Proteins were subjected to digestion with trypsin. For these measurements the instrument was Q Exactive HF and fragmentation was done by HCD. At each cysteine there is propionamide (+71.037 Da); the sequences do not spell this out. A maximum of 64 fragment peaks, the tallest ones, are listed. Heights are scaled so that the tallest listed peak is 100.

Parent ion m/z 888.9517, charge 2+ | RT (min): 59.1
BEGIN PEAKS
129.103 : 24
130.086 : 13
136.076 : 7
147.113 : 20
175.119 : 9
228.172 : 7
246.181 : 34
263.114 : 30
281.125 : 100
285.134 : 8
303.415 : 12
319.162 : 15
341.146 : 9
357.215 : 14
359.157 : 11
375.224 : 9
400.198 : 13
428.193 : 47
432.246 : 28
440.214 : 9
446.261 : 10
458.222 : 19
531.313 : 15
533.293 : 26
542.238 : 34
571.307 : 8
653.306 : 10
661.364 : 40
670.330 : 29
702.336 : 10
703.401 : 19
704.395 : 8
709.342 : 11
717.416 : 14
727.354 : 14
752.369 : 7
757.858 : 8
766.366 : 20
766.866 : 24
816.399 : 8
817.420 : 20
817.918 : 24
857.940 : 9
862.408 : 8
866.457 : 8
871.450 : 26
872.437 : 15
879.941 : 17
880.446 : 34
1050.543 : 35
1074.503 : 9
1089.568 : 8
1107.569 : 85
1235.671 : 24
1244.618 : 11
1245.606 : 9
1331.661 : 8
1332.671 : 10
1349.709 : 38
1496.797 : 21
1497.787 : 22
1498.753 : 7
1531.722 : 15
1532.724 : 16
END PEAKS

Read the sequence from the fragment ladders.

The precursor m/z of 888.9517 at charge 2+ translates to a neutral mass of 1775.889 Da.

y series, read from the C-terminus, starting from water plus a proton (19.018):
y1 147.113: +128.095 = K
y2 246.181: +99.068 = V
y3 375.224: +129.043 = E
y4 446.261: +71.037 = A
y5 533.293: +87.032 = S
y7 703.401: +170.108 = possibly A + V, or G + L/I (order not shown)
y8 866.457: +163.056 = Y
y10 1050.543: +184.086 = possibly P + S (order not shown)
y11 1107.569: +57.026 = G
y12 1235.671: +128.102 = K
y13 1349.709: +114.038 = N
Whole peptide (MH+) minus the last y ion: 427.19 = a gap, not read here

b series, N-terminal residue first, counted from a proton (1.007):
b(n) 281.125: +280.118 = a gap, not read here
b(n) 428.193: +147.068 = F
b(n) 542.238: +114.045 = N
b(n) 670.330: +128.092 = K
b(n) 727.354: +57.024 = G
b(n) 1074.503: +347.149 = a gap, not read here
b(n) 1244.618: +170.115 = possibly A + V, or G + L/I (order not shown)
b(n) 1531.722: +287.104 = a gap, not read here
Step from the final b ion to the whole peptide (MH+ - H2O): 227.16 = possibly K + V (order not shown)

Result: [280.118 Da]FNKG[184.086 Da]Y[170.115 Da]SAEVK, incomplete where a mass is shown.

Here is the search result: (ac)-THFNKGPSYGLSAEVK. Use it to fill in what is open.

280.118 = (ac)-TH (calculated 280.117)
184.086 = PS (calculated 184.085)
170.115 = GL (calculated 170.106)
Total: 1775.884 Da calculated, 1775.889 Da from the precursor.

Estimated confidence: 99%
Identified fragments: 129.10 y1-H2O; 130.09 y1-NH3; 136.08 Imm-Y; 147.11 y1; 228.17 y2-H2O; 246.18 y2; 263.11 b2-H2O; 281.13 b2; 285.13 HF internal; 357.22 y3-H2O; 375.22 y3; 400.20 a3; 428.19 b3; 446.26 y4; 533.29 y5; 542.24 b4; 653.31 b5-NH3; 670.33 b5; 703.40 y7; 709.34 b6-H2O; 727.35 b6; 757.86 b14-NH3++; 766.37 b14++; 766.87 b14++ M+1; 817.42 y15++; 817.92 y15++ M+1; 866.46 y8; 879.94 p-H2O++; 880.45 p-NH3++; 1050.54 y10; 1074.50 b9; 1089.57 y11-H2O; 1107.57 y11; 1235.67 y12; 1244.62 b11; 1332.67 y13-NH3; 1349.71 y13; 1531.72 b14; 1532.72 b14 M+1